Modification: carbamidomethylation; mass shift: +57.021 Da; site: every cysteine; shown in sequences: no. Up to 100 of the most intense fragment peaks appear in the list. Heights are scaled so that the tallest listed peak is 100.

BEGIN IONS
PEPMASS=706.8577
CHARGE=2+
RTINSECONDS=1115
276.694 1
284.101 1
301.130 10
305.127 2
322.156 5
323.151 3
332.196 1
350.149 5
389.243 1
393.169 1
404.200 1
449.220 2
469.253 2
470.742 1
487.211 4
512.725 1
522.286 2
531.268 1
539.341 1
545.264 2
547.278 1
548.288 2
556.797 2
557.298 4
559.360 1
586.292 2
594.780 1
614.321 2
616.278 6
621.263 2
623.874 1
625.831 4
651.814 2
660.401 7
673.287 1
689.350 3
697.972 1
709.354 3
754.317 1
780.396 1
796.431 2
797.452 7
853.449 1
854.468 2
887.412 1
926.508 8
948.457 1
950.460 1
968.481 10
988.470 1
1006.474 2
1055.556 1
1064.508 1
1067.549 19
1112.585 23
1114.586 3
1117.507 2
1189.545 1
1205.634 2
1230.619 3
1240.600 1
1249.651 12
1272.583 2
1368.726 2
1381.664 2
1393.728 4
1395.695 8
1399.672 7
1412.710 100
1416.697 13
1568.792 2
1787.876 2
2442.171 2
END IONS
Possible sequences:
1. YHWEHTGLTLR [confident]
Molecular formula: C65H93N19O17; Calculated monoisotopic mass: 1411.6997 Da; Error: +0.8 ppm; From protein: Apolipoprotein B-100 (APOB, P04114); Taxon: Homo sapiens; Neutral mass: 1411.701 Da; Order not shown by the fragments: G7-L8, T9-R11
Labelled peaks:
- 1412.710: p
- 1112.585: y9
- 1249.651: y10
- 301.130: b2
- 926.508: y8
- 797.452: y7
- 660.401: y6
- 487.211: b3
- 548.288: y9-NH3(2+)
- 556.797: y9(2+)
- 389.243: y3
- 559.360: y5

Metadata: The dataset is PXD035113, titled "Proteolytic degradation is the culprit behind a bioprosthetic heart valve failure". Source species: Homo sapiens. The study asks which factors drive structural valve deterioration of bioprosthetic heart valves fixed with ethylene glycol diglycidyl ether (EGDE) instead of glutaraldehyde. Proteomes of EGDE-treated bioprosthetic valves explanted because of structural valve deterioration were compared with native aortic valves excised for calcific aortic valve disease. Enzyme: trypsin. Instrument | maXis.